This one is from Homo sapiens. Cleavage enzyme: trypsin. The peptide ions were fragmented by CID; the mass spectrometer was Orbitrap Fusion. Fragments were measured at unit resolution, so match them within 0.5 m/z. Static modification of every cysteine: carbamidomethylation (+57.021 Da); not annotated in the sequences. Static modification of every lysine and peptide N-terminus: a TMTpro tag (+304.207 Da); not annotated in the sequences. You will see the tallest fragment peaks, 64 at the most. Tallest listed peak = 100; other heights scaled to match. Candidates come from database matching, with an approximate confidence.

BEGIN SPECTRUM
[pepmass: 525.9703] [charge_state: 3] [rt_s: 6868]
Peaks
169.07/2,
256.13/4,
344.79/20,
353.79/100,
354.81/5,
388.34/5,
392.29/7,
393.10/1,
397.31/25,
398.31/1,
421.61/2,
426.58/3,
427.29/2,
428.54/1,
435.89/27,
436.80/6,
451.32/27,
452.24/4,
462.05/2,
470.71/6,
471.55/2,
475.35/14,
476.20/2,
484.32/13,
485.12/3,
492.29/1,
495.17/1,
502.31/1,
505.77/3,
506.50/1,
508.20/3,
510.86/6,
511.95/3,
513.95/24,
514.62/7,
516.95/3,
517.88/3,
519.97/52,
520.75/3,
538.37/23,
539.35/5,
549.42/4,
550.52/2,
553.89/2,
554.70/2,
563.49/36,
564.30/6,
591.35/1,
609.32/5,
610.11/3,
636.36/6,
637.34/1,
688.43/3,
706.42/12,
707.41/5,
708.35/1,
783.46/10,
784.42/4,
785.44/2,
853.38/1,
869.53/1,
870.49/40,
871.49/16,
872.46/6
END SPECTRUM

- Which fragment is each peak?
  344.79: y4-H2O++, 353.79: y4++, 392.29: b1, 393.10: b1 M+1, 397.31: y5++, 435.89: b5++, 451.32: y1, 452.24: y1 M+1, 470.71: y6++, 475.35: b6-H2O++, 484.32: b6++, 510.86: b7-H2O++, 538.37: y2, 539.35: y2 M+1, 563.49: b8++, 609.32: y3, 636.36: b3, 637.34: b3 M+1, 688.43: y4-H2O, 706.42: y4, 707.41: y4 M+1, 783.46: b4, 784.42: b4 M+1, 870.49: b5, 871.49: b5 M+1

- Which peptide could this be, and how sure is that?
  1) SMIFSPASK (very strong)

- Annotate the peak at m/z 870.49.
  The signal at m/z 870.49 corresponds to b5, namely the first 5 residues (SMIFS), charge 1+.